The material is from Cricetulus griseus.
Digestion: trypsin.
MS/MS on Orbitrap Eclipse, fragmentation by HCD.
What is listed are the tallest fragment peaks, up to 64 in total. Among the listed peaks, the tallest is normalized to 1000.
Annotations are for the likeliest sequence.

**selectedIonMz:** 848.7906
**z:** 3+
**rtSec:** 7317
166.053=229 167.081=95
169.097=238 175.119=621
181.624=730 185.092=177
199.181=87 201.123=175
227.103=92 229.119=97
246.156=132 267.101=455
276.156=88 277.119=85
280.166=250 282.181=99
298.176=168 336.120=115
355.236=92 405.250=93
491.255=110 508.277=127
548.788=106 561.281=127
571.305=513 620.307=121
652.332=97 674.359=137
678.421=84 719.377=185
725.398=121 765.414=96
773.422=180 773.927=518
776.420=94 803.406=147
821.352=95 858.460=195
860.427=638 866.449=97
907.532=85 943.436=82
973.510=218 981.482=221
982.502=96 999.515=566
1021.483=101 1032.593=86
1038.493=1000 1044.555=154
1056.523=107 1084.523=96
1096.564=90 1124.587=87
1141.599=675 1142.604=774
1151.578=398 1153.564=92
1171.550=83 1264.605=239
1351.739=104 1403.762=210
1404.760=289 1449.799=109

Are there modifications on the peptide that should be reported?
Yes. Present: cyclisation to pyroglutamate on the N-terminus.

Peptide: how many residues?
Number of residues: 23.

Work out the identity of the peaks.
y1 +R: 175.12
y2 +A: 246.16
y4 +WE: 561.28
y5 +L: 674.36
y6 +E: 803.41
y7 +G: 860.43
y8 +L: 973.51
y9 +A: 1044.56
y10 +P: 1141.60
y10^2+: 571.31
y12 +PL: 1351.74
y14^2+ +PP: 773.42
b6: 652.33
b7 +L: 765.41
b9 +SF: 999.52
b10 +P: 1096.56
b10^2+: 548.79
b13 +PPL: 1403.76
y10-NH3: 1124.59
b9-H2O^2+: 491.26
internal PSL-H2O: 280.17
internal LPA: 282.18
internal PSL: 298.18
internal PPPL: 405.25
y10 isotope: 1142.60
b13 isotope: 1404.76

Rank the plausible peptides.
(pyro)-QKDPSLLSFPPPLPALGELWEAR
Confidence: 0.99
Probably mixed in: ILQSSSEIGYDAMLGDFVNMVEK (3+, m/z 849.41): y2 276.16, b3 355.24, y5 620.31, y6 719.38, b8 858.46, y7 866.45, y9 1038.49, y10 1151.58, b12 1264.61